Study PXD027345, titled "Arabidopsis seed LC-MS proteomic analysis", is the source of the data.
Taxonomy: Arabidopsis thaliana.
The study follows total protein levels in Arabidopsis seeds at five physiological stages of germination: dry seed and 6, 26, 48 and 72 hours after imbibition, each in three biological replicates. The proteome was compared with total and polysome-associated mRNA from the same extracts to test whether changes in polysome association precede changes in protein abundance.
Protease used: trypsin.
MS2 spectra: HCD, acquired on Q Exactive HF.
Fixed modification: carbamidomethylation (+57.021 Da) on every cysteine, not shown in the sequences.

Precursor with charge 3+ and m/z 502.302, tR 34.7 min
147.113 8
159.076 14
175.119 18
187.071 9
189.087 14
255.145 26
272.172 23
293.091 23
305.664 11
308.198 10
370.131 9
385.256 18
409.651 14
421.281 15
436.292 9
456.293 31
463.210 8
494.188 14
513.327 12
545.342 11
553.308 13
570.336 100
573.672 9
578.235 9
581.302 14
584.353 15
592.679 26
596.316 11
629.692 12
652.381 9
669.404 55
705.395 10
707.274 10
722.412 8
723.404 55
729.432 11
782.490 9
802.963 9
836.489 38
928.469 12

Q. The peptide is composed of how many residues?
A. Number of residues: 14.

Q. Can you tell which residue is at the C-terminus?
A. Arginine [R].

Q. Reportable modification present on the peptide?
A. None to report.

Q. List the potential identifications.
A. DATKPPLIVNALPR 99%

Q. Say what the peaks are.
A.
175.119 → y1
272.172 → y2
385.256 → y3
456.293 → y4
570.336 → y5
669.404 → y6
782.490 → y7
545.342 → y10++
187.071 → b2
305.664 → b6++
723.404 → b7
836.489 → b8
255.145 → y2-NH3
553.308 → y5-NH3
652.381 → y6-NH3
705.395 → b7-H2O
159.076 → a2
308.198 → int PPL
421.281 → int PPLI
436.292 → int KPPL